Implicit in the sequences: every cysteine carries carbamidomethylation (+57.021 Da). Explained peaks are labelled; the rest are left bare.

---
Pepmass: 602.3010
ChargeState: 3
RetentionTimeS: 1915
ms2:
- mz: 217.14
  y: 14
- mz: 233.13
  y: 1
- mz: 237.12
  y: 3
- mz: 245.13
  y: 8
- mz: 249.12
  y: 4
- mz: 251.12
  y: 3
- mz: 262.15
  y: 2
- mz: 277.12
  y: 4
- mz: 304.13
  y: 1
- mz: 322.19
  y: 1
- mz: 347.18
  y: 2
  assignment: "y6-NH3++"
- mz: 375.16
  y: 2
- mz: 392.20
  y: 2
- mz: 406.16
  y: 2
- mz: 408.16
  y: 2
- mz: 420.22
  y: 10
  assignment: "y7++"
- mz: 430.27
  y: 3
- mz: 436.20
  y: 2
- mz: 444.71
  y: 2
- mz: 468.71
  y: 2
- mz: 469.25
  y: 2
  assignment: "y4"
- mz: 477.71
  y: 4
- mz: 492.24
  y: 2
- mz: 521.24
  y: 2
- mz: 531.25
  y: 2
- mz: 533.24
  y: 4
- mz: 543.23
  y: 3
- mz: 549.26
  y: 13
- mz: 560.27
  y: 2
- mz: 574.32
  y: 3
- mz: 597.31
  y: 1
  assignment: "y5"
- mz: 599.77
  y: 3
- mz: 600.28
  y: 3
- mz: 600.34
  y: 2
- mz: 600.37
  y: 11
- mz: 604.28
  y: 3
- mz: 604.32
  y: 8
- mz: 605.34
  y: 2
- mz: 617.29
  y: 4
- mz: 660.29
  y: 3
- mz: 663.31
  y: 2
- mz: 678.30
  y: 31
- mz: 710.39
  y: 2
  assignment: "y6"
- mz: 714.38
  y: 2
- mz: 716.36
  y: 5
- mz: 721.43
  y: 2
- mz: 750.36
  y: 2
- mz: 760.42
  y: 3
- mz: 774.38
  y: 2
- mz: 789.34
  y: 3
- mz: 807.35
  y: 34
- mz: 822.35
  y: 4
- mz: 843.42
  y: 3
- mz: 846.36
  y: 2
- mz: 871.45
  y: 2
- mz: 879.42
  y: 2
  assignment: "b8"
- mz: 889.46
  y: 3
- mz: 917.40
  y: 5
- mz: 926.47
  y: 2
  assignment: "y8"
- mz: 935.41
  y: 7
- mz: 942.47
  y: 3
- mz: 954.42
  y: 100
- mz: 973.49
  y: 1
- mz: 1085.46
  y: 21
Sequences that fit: {"LHDLAEAESELQGHQK": "90%"}
Modifications: none | Theoretical neutral mass: 1803.8751 Da | Precursor error: +3.3 ppm | Backbone bonds with an ion: 5 of 15

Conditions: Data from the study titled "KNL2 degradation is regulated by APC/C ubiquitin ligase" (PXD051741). The sample was prepared from Arabidopsis thaliana. Conditions of this sample: extract: IgG bead affinity purification, in-gel tryptic digest. Proteolytic enzyme: trypsin. Acquired on maXis.